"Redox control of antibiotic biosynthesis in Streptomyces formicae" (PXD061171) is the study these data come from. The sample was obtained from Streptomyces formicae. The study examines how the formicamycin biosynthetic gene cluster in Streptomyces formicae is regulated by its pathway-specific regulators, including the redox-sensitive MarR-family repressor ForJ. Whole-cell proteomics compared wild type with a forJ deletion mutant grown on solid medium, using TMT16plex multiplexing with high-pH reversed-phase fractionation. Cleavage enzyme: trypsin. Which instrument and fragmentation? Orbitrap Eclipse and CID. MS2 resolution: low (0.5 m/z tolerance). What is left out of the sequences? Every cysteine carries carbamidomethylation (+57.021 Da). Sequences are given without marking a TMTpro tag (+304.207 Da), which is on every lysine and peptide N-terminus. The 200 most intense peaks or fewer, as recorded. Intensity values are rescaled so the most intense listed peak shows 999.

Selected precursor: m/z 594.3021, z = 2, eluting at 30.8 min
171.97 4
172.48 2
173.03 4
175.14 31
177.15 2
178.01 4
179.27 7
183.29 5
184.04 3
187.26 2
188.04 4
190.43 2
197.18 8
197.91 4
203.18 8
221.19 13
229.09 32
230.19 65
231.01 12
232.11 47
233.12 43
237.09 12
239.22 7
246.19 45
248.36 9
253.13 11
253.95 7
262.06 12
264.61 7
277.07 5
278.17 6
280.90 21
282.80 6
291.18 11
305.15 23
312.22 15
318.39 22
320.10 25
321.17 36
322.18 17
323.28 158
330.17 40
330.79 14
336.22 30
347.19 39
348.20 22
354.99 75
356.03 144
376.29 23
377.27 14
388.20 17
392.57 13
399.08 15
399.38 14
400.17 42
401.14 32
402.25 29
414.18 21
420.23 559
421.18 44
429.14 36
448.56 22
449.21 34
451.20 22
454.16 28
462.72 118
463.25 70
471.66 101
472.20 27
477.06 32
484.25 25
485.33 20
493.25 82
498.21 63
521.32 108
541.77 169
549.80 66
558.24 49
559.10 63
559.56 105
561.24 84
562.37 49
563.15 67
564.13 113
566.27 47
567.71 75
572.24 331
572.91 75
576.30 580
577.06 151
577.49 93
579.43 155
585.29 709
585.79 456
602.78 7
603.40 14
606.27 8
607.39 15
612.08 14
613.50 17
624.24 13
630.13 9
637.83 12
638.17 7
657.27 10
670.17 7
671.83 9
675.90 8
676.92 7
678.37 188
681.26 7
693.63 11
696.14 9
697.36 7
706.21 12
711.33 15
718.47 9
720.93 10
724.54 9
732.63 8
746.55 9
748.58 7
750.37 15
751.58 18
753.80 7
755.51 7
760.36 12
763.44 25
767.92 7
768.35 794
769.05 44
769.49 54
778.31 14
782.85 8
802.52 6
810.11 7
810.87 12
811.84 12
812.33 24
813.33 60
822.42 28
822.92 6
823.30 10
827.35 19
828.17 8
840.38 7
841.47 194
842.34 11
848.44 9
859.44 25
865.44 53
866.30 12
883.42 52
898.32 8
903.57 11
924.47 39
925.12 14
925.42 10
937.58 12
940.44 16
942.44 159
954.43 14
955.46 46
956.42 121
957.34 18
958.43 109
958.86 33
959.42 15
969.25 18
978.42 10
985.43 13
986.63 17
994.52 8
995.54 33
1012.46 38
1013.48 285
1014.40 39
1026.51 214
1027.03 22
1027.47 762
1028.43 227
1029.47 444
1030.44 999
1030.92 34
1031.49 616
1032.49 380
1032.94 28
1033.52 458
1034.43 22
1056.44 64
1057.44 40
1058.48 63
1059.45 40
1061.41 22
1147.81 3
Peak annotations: [(175.14, "y1+"), (229.09, "y2-NH3+"), (246.19, "y2+"), (330.17, "y3-NH3+"), (347.19, "y3+"), (356.03, "y6++"), (420.23, "b1+"), (421.18, "b1+ iso1"), (449.21, "a2+"), (493.25, "y4-NH3+"), (585.29, "prec-H2O++"), (678.37, "b4+"), (768.35, "y7+"), (841.47, "b5+"), (842.34, "b5+ iso1"), (924.47, "b6-H2O+"), (942.44, "b6+"), (995.54, "b7-H2O+"), (1013.48, "b7+"), (1014.40, "b7+ iso1")]
Call: DGSNYTAR, 99%
Modified residues: only the fixed ones
Calculated monoisotopic mass: 1186.5903 Da
Intensity explained: 26%
Bond coverage: 6 of 7
Precursor neutral mass: 1186.590 Da
Residues the ladder does not order: S3-N4